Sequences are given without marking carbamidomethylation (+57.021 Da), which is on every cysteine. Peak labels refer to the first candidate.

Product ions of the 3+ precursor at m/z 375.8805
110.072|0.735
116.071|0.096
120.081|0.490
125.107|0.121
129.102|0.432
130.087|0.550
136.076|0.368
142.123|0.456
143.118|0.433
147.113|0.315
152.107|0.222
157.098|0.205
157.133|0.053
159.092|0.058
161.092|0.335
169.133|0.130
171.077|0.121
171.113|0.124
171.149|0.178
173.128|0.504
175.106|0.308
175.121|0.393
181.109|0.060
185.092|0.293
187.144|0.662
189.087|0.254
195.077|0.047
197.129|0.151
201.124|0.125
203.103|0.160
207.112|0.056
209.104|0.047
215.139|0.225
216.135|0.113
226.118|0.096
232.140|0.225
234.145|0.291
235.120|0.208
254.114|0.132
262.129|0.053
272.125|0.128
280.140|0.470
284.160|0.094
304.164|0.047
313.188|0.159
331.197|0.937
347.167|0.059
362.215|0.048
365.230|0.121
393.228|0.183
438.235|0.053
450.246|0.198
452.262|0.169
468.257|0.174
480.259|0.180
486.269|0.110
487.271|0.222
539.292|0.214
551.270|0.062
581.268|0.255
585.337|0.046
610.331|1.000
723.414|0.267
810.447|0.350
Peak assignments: 147.113 -> y1; 234.145 -> y2; 331.197 -> y3; 468.257 -> y4; 539.292 -> y5; 610.331 -> y6; 723.414 -> y7; 362.215 -> y7^2+; 810.447 -> y8; 215.139 -> b2; 129.102 -> y1-H2O; 130.087 -> y1-NH3; 216.135 -> y2-H2O; 313.188 -> y3-H2O; 157.098 -> y3-H2O^2+; 450.246 -> y4-H2O; 226.118 -> y4-NH3^2+; 197.129 -> b2-H2O; 187.144 -> a2; 161.092 -> internal TS-CO; 171.077 -> internal TS-H2O; 173.128 -> internal SI-CO; 181.109 -> internal AH-CO; 185.092 -> internal PS; 189.087 -> internal TS; 201.124 -> internal SI; 203.103 -> internal TT; 209.104 -> internal AH; 235.120 -> internal HP; 280.140 -> internal AAH; 110.072 -> immonium H
Best hit: LTTSIAAHPSK, very high
Molecular formula: C49H84N14O16 | Backbone bonds with an ion: 9 of 10 | Protein: Farnesyl pyrophosphate synthase (FPS1, O65004) | Organism: Solanum lycopersicum | Stretches of unproven order: L1-T2

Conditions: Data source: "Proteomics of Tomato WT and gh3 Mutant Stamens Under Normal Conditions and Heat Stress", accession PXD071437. Taxon: Solanum lycopersicum. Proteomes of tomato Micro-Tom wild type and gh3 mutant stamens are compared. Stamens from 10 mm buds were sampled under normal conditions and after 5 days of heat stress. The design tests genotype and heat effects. Stamens ground, lysed in SDT buffer, FASP tryptic digestion, nano-UPLC coupled to Q Exactive Plus orbitrap mass spectrometer. Sample details: strain: Micro-Tom; material: stamens from 10 mm floral buds. Cleaved with trypsin.